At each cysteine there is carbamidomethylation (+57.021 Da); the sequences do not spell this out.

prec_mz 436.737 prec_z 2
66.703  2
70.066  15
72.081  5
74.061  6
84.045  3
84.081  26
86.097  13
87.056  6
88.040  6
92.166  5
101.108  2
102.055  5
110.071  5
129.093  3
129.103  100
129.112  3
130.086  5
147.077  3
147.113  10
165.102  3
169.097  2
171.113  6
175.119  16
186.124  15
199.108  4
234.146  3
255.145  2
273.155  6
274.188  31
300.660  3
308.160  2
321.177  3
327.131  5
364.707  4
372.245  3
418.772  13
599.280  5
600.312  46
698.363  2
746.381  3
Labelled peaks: {"y1 +R": 175.119, "y2 +V": 274.188, "y6": 600.312, "y6++": 300.660, "y7++ +K": 364.707, "b3 +SGK": 273.155, "b7": 599.280, "b3-H2O": 255.145, "int(PGGD)": 327.131, "imm P": 70.066, "imm V": 72.081, "imm K-NH3": 84.081, "imm D": 88.040, "imm K": 101.108, "imm R": 129.112}
Proposed sequence: SGKPGGDVR, probability 98%
Modified residues: none | Theoretical neutral mass: 871.4512 Da | Matched intensity: 43% | Backbone bonds with an ion: 4 of 8 | Species: Mus musculus | Precursor neutral mass: 871.459 Da

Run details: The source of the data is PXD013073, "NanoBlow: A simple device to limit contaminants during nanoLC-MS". Sample from Mus musculus. Experimental condition: material: brain tryptic digest; dose: 100 ng peptide injected. The peptides come from proteins digested with trypsin. The peptide ions were fragmented by HCD; the mass spectrometer was Q Exactive.